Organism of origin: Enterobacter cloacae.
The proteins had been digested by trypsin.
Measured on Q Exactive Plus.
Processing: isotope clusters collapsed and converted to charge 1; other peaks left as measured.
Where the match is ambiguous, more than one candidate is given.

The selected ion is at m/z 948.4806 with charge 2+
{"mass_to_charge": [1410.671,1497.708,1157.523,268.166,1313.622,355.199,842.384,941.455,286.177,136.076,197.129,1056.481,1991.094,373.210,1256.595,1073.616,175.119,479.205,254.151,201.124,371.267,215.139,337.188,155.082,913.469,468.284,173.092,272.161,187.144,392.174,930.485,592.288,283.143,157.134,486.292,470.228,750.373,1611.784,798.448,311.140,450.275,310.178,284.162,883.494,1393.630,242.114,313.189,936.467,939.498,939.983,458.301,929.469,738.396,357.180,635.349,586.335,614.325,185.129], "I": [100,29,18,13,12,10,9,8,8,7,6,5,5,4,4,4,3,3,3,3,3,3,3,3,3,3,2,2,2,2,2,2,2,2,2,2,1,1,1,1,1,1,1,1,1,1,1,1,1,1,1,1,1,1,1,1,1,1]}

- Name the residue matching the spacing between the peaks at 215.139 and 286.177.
  Subtraction gives 71.038, which matches the residue mass of alanine (A) (71.037).

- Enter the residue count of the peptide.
  A total of 18 residues.

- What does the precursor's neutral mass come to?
  1894.947 Da, where the mass equals 2 times (m/z − 1.00728).

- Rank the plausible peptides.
  1. ITALSPGVTDVSYLSGC[Carbamidomethyl]R [0.99]

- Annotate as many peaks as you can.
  {"y13": 1410.671, "y14": 1497.708, "y10": 1157.523, "b3-H2O": 268.166, "y12": 1313.622, "internal LSPG": 355.199, "y7": 842.384, "y8": 941.455, "b3": 286.177, "Imm-Y": 136.076, "b2-H2O": 197.129, "y9": 1056.481, "internal TALS": 373.210, "y11": 1256.595, "y1": 175.119, "y4": 479.205, "internal PGV": 254.151, "internal LS": 201.124, "b2": 215.139, "internal PG": 155.082, "b5-H2O": 468.284, "internal TA": 173.092, "internal ALS": 272.161, "a2": 187.144, "y3": 392.174, "y5": 592.288, "internal AL-CO": 157.134, "b5": 486.292, "internal PGVTD": 470.228, "internal SPG": 242.114, "a5": 458.301, "internal AL": 185.129}

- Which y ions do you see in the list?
  y1, y3, y4, y5, y7, y8, y9, y10, y11, y12, y13 and y14.

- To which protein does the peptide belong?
  ATP-grasp domain-containing protein (HWQ14_13495, A0A7H8UFI1), residues 68 to 85.

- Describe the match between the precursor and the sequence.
  m/z (calc) = 948.4802; error = +0.4 ppm.

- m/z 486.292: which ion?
  At m/z 486.292 the ion is b5, which denotes the first 5 residues (ITALS), charge 1+.